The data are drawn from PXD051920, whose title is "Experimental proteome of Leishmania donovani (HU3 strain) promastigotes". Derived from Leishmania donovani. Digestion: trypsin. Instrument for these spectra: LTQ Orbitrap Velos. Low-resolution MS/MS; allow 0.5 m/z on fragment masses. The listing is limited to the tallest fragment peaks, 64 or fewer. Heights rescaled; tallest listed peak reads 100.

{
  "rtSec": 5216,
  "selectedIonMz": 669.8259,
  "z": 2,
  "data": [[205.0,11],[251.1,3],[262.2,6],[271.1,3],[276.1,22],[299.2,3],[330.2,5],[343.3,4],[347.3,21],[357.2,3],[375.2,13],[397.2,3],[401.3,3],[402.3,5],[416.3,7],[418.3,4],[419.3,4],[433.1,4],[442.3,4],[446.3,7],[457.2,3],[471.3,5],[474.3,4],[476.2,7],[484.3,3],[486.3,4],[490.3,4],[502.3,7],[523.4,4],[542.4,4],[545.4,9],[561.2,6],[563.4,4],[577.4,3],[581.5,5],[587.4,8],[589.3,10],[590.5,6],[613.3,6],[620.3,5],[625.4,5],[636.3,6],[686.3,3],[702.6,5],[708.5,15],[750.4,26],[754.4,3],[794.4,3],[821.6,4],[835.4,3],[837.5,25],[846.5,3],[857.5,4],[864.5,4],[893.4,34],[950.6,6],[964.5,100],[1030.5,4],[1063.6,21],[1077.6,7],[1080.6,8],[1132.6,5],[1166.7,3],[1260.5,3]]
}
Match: FGAVAE(me)NC(cam)TLDK
Estimated confidence: 0.90
Other possibilities: nothing close
Monoisotopic mass: 1337.6286 Da
Precursor error: +6.5 ppm
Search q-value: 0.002
Fragment matches:
b2	205.0
y2	262.2
b3	276.1
a4	347.3
y3 or b4	375.2
a5	418.3
b5	446.3
y4	476.2
y11-H2O++	587.4
b6	589.3
y5	636.3
b7-NH3	686.3
y6	750.4
a8	835.4
y7	893.4
y8	964.5
y9	1063.6
b10	1077.6